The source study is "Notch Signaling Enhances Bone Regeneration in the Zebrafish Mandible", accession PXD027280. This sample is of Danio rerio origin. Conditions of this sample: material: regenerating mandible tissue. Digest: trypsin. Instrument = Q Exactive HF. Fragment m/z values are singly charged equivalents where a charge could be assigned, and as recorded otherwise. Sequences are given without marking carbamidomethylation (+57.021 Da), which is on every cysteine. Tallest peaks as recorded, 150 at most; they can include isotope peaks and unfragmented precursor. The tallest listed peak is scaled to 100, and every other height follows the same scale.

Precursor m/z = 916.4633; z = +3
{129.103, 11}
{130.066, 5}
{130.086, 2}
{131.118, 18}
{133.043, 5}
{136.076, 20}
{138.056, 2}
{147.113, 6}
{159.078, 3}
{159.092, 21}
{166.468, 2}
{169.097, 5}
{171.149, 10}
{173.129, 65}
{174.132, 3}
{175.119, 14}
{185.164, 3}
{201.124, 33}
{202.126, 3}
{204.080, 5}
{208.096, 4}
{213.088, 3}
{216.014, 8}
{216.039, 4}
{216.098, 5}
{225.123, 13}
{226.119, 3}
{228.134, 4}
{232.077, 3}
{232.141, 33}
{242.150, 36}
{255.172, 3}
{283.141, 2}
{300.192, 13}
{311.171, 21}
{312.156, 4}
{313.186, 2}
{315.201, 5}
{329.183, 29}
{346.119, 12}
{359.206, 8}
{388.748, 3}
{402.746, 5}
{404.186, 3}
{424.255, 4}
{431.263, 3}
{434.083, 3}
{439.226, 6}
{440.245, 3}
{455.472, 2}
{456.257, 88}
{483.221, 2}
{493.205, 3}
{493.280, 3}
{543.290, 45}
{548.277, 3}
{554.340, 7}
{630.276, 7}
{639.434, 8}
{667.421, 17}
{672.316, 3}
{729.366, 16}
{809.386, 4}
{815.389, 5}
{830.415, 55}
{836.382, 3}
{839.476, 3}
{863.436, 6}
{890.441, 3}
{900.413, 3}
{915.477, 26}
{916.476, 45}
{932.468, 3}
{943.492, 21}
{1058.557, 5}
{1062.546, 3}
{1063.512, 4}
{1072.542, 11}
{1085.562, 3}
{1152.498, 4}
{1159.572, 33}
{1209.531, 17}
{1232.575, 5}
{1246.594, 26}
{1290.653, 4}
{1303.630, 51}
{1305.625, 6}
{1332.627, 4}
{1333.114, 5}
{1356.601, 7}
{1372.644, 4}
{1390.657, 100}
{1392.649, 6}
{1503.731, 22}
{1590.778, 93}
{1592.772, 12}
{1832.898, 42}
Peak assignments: 159.092 is W immonium, 173.129 is int. SL-CO, 174.132 is int. SL-CO 13C, 175.119 is y1, 201.124 is int. SL, 202.126 is int. SL 13C, 216.098 is int. QS, 242.150 is int. LQ, 311.171 is int. LQS-H2O, 329.183 is int. LQS, 359.206 is y3, 439.226 is y4-NH3, 456.257 is y4, 543.290 is y5, 729.366 is y6, 830.415 is y7, 943.492 is y8, 1072.542 is y9, 1159.572 is y10, 1246.594 is y11, 1303.630 is y12, 1372.644 is y13-H2O, 1390.657 is y13, 1503.731 is y14, 1590.778 is y15
Call: AAAENM(ox)IAKLQSLSGSSEITWSPPSR [near certain, 99%]
Modifications: oxidation on M6
Theoretical neutral mass: 2746.3596 Da
Intensity explained: 61%
Backbone bonds with an ion: 14 of 25
Source protein: Interferon-inducible double-stranded RNA-dependent protein kinase activator A homolog (prkra, B0V3F8)
Organism: Danio rerio